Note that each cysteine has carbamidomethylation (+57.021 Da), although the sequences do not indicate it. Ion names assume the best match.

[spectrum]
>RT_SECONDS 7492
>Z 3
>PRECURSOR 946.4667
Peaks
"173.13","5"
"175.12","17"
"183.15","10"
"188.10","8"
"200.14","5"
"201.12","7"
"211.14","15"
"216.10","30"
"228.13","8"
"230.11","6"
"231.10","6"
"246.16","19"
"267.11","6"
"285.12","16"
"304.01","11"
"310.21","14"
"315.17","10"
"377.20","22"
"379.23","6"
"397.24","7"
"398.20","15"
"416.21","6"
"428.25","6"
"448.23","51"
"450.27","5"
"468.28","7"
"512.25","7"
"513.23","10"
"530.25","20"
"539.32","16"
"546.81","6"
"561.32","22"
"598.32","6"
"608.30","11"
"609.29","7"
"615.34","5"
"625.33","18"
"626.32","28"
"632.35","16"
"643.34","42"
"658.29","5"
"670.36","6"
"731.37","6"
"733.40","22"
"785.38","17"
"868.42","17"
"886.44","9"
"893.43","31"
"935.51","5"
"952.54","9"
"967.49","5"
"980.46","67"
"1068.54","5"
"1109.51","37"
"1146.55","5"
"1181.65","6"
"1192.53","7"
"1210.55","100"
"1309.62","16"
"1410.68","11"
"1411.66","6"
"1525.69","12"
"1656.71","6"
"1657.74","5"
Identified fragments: y_11 1210.55 | y_9 980.46 | y_4 448.23 | b_6 643.34 | y_10 1109.51 | y_8 893.43 | b_2 216.10 | b_6-NH3 626.32 | y_7 733.40 | y_5 561.32 | y_3 377.20 | b_5 530.25 | y_2 246.16 | b_6-H2O 625.33 | y_1 175.12 | y_12 1309.62 | b_3-H2O 285.12 | y_6 632.35 | int PLVSAA 539.32 | b_4-H2O 398.20 | int IP 211.14 | int PLV 310.21 | y_14 1525.69 | y_13 1410.68 | b_5-NH3 513.23 | int SLN 315.17 | int IP-CO 183.15 | b_9 952.54 | int LN 228.13 | a_2 188.10 | int PLVSA 468.28 | int PLVS 397.24 | b_5-H2O 512.25 | int SL 201.12 | int SLNI 428.25 | b_4 416.21 | int SAA 230.11 | int TE 231.10 | b_12 1181.65 | int SL-CO 173.13 | b_9-NH3 935.51 | a_6 615.34 | int LN-CO 200.14
Call: NTSLNIPLVSAAMDTVTESCTAIAMAR (0.99)
Chemical formula: C117H201N33O42S3
Calculated mass: 2836.3769 Da
Precursor error: +0.5 ppm
Source protein: Inosine-5'-monophosphate dehydrogenase (guaB, A0AAI8ML05)
Residues: 36-62
Taxon: Helicobacter cinaedi
Precursor neutral mass: 2836.378 Da

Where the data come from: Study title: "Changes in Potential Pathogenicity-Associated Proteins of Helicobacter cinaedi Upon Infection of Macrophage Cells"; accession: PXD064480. The sample derives from Helicobacter cinaedi CCUG 18818 = ATCC BAA-847. Recorded for this sample: strain: ATCC BAA-847. Digestion was done with trypsin. Instrument of acquisition: Q Exactive HF.